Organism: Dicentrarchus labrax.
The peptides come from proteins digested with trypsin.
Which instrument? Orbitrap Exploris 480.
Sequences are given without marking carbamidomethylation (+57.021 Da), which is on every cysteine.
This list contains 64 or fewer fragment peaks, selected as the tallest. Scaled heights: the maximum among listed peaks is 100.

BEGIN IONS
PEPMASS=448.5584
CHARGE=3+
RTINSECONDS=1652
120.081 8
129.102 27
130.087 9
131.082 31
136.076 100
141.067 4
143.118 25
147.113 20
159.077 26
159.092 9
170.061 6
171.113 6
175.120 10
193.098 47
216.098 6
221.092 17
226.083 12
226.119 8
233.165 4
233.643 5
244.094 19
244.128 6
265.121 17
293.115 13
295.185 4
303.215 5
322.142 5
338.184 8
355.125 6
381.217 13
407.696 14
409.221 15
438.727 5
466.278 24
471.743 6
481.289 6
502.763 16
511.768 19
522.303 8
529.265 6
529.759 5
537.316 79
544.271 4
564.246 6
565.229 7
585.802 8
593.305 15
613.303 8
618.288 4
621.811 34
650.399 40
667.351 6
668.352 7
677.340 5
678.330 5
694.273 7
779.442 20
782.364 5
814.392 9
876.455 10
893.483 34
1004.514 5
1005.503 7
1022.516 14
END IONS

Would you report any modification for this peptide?
No modification to report.

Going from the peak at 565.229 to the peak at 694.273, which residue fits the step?
The separation is 129.044, consistent with glutamate (E) at residue mass 129.043.

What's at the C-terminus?
Lysine, K.

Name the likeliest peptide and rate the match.
#1 TGYENELAYRK	0.99

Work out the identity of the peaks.
m/z 129.102: y_1-H2O
m/z 130.087: y_1-NH3
m/z 131.082: a_2
m/z 136.076: immonium Y
m/z 141.067: b_2-H2O
m/z 147.113: y_1
m/z 159.077: b_2
m/z 193.098: int. GY-CO
m/z 216.098: int. EN-CO
m/z 221.092: int. GY
m/z 226.083: int. EN-H2O
m/z 233.643: y_3²⁺
m/z 244.094: int. EN
m/z 265.121: int. YE-CO
m/z 293.115: int. YE
m/z 303.215: y_2
m/z 322.142: b_3
m/z 381.217: y_6-H2O²⁺
m/z 466.278: y_3
m/z 502.763: y_8-H2O²⁺
m/z 511.768: y_8²⁺
m/z 537.316: y_4
m/z 565.229: b_5
m/z 593.305: y_9²⁺
m/z 613.303: y_10-NH3²⁺
m/z 621.811: y_10²⁺
m/z 650.399: y_5
m/z 694.273: b_6
m/z 779.442: y_6
m/z 876.455: y_7-NH3
m/z 893.483: y_7
m/z 1004.514: y_8-H2O
m/z 1005.503: y_8-NH3

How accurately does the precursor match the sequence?
theoretical_mz=448.5579; error=+1.2 ppm.

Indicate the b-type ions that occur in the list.
b2, b3, b5 and b6.

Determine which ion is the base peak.
The ion observed at m/z 136.076 is immonium Y. It represents the immonium ion of tyrosine.

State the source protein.
Complement C3 (LOC127354389, A0A8C4HN87), residues 1035 to 1045.